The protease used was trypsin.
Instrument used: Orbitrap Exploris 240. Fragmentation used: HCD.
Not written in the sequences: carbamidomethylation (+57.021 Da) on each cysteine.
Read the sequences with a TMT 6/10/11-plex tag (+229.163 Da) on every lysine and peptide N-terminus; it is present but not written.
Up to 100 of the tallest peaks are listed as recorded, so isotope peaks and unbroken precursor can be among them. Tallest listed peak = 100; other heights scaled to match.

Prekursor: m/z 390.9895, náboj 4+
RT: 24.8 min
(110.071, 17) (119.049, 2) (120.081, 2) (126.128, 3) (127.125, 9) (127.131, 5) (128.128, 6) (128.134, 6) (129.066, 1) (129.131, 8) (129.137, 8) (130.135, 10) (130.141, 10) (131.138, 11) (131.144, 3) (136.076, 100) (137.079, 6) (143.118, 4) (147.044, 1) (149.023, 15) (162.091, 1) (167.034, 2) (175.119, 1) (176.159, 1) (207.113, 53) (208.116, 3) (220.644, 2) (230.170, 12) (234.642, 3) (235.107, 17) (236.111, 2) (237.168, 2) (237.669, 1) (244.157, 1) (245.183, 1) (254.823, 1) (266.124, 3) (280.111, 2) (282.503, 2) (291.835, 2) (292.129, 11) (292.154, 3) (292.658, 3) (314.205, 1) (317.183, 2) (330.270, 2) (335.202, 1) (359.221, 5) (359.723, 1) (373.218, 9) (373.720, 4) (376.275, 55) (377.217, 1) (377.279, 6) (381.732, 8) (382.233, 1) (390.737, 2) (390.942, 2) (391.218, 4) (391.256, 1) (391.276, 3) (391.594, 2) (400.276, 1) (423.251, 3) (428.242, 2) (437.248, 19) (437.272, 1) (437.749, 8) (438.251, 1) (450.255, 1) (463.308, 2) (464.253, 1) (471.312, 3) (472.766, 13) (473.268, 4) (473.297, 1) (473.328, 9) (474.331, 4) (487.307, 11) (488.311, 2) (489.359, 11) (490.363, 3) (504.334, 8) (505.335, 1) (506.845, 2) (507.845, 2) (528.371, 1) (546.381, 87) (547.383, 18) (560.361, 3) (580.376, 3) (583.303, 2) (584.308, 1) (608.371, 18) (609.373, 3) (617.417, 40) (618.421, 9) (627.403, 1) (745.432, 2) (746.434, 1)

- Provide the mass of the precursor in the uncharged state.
  (m/z − 1.00728) × 4 = 1559.929 Da.

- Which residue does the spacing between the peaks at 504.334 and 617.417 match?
  They sit 113.083 apart, and that matches leucine or isoleucine (L/I) (residue mass 113.084).

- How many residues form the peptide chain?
  Number of residues: 10.

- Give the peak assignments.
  {"376.275": "y(1) +K", "504.334": "y(2) +Q", "617.417": "y(3) +L", "400.276": "b(2) +LG", "471.312": "b(3) +A", "608.371": "b(4) +H", "745.432": "b(5) +H", "373.218": "b(5)++", "437.248": "b(6)++ +Q", "291.835": "b(6)+++", "472.766": "b(7)++ +A", "487.307": "y(2)-NH3", "244.157": "y(2)-NH3++", "428.242": "b(6)-H2O++", "464.253": "b(7)-NH3++", "580.376": "a(4)", "266.124": "GAH internal", "110.071": "immonium H", "230.170": "cleaved tag", "126.128": "tag reporter", "127.125": "tag reporter", "127.131": "tag reporter", "128.128": "tag reporter", "128.134": "tag reporter", "129.131": "tag reporter", "129.137": "tag reporter", "130.135": "tag reporter", "130.141": "tag reporter", "131.138": "tag reporter", "131.144": "tag reporter", "373.720": "b(5)++ 13C", "377.279": "y(1) 13C", "437.749": "b(6)++ 13C", "438.251": "b(6)++ 13C2", "473.268": "b(7)++ 13C", "488.311": "y(2)-NH3 13C", "505.335": "y(2) 13C", "609.373": "b(4) 13C", "618.421": "y(3) 13C", "746.434": "b(5) 13C"}

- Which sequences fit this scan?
  1) LGAHHQALQK, 0.99

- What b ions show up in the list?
  b2, b3, b4, b5, b6 and b7.

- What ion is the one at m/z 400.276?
  The ion b(2) gives the peak at m/z 400.276; it corresponds to the first 2 residues (LG), charge 1+.

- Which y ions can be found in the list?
  y1, y2 and y3.

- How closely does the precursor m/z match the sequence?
  The calculated value is m/z 390.9898, and the resulting error is -0.8 ppm.